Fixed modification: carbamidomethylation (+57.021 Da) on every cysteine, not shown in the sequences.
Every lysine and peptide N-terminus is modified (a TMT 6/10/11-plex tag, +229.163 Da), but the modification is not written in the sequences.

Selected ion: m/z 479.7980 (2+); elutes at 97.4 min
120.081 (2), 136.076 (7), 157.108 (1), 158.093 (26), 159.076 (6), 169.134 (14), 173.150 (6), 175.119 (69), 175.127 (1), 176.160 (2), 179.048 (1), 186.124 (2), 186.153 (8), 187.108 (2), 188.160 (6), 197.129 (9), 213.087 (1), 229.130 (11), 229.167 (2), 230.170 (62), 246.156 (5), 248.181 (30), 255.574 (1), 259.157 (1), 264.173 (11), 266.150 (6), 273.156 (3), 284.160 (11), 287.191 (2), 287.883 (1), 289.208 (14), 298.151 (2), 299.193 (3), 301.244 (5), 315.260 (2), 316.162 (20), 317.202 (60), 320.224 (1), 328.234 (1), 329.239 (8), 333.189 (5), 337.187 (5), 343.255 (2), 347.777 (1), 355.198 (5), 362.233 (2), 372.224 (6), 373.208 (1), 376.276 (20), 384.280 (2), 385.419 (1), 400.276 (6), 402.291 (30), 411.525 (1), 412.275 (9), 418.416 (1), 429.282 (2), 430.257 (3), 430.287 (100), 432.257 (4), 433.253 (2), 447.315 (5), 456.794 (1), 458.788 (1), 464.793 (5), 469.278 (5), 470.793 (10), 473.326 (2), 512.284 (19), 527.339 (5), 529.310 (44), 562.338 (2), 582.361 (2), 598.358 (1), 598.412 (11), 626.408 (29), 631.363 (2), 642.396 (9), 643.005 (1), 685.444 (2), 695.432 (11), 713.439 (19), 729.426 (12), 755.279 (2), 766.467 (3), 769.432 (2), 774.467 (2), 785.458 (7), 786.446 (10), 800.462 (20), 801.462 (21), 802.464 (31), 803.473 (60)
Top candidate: SIPVSAR
Posterior probability: 99%
Elemental formula: C39[13C]4H76N11[15N]O12 | Monoisotopic mass: 957.5810 Da | Mass error: +0.4 ppm | Explained intensity: 64% | Backbone bonds with an ion: 6 of 6 | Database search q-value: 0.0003 | Organism: Homo sapiens | Measured neutral mass: 957.581 Da | Residues the ladder does not order: none
Peak identities: 430.29 -> b(2), 175.12 -> y(1), 230.17 -> intact tag, 317.20 -> b(1), 529.31 -> y(5), 402.29 -> a(2), 626.41 -> b(4), 158.09 -> y(1)-NH3, 316.16 -> y(3)-NH3, 713.44 -> b(5), 512.28 -> y(5)-NH3, 169.13 -> internal PV-CO, 289.21 -> a(1), 598.41 -> a(4), 284.16 -> internal PVS, 229.13 -> y(2)-NH3, 695.43 -> b(5)-H2O, 470.79 -> precursor-H2O++, 642.40 -> y(6), 197.13 -> internal PV, 412.28 -> b(2)-H2O, 159.08 -> internal SA, 266.15 -> internal PVS-H2O, 333.19 -> y(3), 527.34 -> b(3), 355.20 -> internal PVSA, 246.16 -> y(2), 432.26 -> y(4), 766.47 -> b(6)-H2O, 685.44 -> a(5), 187.11 -> internal VS, 157.11 -> y(1)-H2O

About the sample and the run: Sampled organism(s): Homo sapiens. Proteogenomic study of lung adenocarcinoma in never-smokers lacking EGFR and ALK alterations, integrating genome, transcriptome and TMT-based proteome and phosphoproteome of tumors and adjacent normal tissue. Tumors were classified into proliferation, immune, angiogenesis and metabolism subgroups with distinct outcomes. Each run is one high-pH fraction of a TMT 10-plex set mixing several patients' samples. Sample conditions: material: lung tissue; clinical group: never-smoker lung adenocarcinoma without EGFR or ALK alteration; extract: tryptic peptides, high-pH reversed-phase fraction, global proteome; fraction: 21. Enzyme used for proteolysis: trypsin. Run on Q Exactive, fragmented with HCD.